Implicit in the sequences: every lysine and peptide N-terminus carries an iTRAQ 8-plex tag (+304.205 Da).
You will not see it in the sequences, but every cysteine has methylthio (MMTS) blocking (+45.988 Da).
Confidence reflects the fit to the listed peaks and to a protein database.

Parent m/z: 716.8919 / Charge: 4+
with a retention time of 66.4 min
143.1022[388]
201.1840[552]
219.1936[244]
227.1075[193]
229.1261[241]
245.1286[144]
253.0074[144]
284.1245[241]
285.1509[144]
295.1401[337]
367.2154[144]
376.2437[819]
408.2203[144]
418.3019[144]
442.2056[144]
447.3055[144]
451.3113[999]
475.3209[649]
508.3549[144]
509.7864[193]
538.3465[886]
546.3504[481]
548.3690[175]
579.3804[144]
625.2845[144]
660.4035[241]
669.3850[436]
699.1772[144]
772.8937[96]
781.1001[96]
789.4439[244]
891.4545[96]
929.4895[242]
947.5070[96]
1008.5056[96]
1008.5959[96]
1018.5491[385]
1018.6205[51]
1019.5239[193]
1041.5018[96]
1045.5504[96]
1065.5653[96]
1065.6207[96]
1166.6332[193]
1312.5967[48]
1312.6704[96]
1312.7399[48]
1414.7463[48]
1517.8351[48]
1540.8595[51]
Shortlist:
1. AVANETGAFFFLINGPEIMSK | 0.99
Modified residues: only the fixed ones; Theoretical neutral mass: 2863.5404 Da; Precursor error: -0.7 ppm; Cleavages seen: 12 of 20; Protein: Transitional endoplasmic reticulum ATPase (VCP, P55072); Organism: Homo sapiens; Measured neutral mass: 2863.538 Da; Order taken from the database: T6-G7, F11-N14, G15-I18
Fragment annotation: y1 (451.3113), y2 (538.3465), b1 (376.2437), b2 (475.3209), b3 (546.3504), y3 (669.3850), b8 (1018.5491), FF internal (295.1401), b5 (789.4439), b7-H2O (929.4895), b4 (660.4035), GPE internal (284.1245), IM internal (245.1286), b7 (947.5070), y7 (1065.5653), b10 (1312.6704)

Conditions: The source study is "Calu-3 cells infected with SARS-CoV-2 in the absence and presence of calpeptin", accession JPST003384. Sample from Homo sapiens. Recorded for this sample: strain: Calu-3; material: cells. The proteins underwent trypsin digestion. The instrument in this experiment was TripleTOF 5600.